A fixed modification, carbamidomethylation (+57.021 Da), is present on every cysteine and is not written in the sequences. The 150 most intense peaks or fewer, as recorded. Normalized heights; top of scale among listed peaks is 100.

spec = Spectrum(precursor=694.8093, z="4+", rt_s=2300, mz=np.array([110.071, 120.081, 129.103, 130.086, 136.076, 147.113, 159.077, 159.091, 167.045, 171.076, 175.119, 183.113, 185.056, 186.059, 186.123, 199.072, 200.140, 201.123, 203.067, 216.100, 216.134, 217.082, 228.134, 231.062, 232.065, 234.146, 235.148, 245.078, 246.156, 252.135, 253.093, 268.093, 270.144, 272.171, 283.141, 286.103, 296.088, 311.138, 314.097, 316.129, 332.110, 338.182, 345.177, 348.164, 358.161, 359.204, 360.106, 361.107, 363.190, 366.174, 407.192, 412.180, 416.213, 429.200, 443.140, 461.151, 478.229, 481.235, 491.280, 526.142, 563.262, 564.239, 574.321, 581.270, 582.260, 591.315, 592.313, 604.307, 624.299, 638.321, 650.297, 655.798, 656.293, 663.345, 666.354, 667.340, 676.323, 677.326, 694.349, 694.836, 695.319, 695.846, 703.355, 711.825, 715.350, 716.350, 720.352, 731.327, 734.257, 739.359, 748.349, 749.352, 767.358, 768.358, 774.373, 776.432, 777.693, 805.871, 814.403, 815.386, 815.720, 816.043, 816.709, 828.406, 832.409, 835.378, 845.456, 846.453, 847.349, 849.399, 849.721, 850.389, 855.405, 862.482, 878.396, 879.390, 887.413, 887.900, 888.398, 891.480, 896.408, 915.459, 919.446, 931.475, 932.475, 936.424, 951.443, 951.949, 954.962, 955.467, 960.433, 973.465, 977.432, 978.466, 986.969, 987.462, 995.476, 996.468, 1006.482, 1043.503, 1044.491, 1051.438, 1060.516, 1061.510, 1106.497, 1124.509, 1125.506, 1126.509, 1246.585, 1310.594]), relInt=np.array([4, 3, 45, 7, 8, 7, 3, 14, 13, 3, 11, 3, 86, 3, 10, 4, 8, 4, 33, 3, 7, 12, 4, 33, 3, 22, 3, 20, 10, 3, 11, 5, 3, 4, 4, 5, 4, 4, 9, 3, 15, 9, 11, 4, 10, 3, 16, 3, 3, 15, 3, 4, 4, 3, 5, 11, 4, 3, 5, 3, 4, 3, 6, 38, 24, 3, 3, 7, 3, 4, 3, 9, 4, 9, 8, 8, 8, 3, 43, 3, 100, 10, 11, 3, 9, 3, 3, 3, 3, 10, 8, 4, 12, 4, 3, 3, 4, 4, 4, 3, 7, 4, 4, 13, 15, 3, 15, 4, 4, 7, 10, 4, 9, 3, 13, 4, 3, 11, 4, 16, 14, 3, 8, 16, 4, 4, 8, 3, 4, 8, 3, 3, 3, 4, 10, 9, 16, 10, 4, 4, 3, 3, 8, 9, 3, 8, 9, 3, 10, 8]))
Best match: DDTDDEIAKYDGKWEVEEM(ox)KESK
ID confidence: 99%
Could also be: none in contention
Modifications: oxidation on M19
Bonds covered: 18 of 22
Species: Homo sapiens
Precursor neutral mass: 2775.208 Da
Stretches of unproven order: D4-E6, G12-K13
Ions assigned:
* 147.113 = y1
* 234.146 = y2
* 363.190 = y3
* 491.280 = y4
* 638.321 = y5
* 767.358 = y6
* 896.408 = y7
* 995.476 = y8
* 1124.509 = y9
* 1310.594 = y10
* 655.798 = y10(2+)
* 748.349 = y12(2+)
* 805.871 = y13(2+)
* 887.413 = y14(2+)
* 951.443 = y15(2+)
* 986.969 = y16(2+)
* 1043.503 = y17(2+)
* 815.720 = y20(3+)
* 849.399 = y21(3+)
* 231.062 = b2
* 332.110 = b3
* 129.103 = y1-18
* 130.086 = y1-17
* 216.134 = y2-18
* 345.177 = y3-18
* 574.321 = y5-64
* 832.409 = y7-64
* 878.396 = y7-18
* 931.475 = y8-64
* 1060.516 = y9-64
* 1106.497 = y9-18
* 739.359 = y12-18(2+)
* 855.405 = y14-64(2+)
* 919.446 = y15-64(2+)
* 978.466 = y16-17(2+)
* 314.097 = b3-18
* 203.067 = a2
* 358.161 = internal DEI
* 360.106 = internal DDE
* 407.192 = internal KYD
* 429.200 = internal DEIA
* 461.151 = internal TDDE
* 478.229 = internal AKYD
* 136.076 = imm(Y)
* 159.091 = imm(W)
* 232.065 = b2 iso1
* 235.148 = y2 iso1
* 361.107 = internal DDE iso1
* 768.358 = y6 iso1
* 932.475 = y8-64 iso1
* 951.949 = y15(2+) iso1
* 987.462 = y16(2+) iso1
* 1061.510 = y9-64 iso1
* 1125.506 = y9 iso1
* 1126.509 = y9 iso2

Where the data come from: Origin (species): Homo sapiens. The protease used was trypsin. Note that fragmentation was by HCD.